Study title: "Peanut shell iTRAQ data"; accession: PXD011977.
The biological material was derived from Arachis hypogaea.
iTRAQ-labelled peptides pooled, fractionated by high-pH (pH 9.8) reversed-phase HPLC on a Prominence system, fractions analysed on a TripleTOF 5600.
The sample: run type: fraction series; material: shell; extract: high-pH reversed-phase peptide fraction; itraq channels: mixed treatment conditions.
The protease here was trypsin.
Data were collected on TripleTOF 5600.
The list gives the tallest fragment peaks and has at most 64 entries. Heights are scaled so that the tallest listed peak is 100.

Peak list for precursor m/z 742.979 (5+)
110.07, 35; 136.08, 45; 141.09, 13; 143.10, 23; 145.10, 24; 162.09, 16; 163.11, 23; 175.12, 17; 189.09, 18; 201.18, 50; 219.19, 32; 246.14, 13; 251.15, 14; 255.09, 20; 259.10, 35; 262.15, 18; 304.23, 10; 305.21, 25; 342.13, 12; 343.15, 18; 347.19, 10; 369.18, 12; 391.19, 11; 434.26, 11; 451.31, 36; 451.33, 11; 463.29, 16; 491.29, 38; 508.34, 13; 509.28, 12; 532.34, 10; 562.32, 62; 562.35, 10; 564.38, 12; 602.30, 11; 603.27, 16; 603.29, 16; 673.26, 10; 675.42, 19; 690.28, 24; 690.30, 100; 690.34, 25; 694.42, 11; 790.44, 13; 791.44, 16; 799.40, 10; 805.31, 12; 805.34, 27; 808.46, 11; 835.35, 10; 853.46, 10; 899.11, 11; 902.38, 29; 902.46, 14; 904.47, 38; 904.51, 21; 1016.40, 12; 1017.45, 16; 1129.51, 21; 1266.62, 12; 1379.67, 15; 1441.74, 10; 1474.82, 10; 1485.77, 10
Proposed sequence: [iTRAQ8plex]-WALDNLADK[iTRAQ8plex]GDTFYIIHINPN[Deamidated]SPDESR (0.99)
Formula: C152[13C]14H252N42[15N]2O52
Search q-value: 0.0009
Species: Arachis hypogaea
Measured neutral mass: 3709.859 Da
Stretches of unproven order: L6-I15, I16-H17, I18-N19, P23-D24, S26-R27
Assigned peaks:
110.07	immonium H
136.08	immonium Y
262.15	y_2
391.19	y_3
491.29	b_1
562.32	b_2
603.27	y_5
675.42	b_3
690.30	y_6
690.34	y_12²⁺
790.44	b_4
805.34	y_7
902.38	y_8
904.47	b_5
1129.51	y_10
1379.67	y_12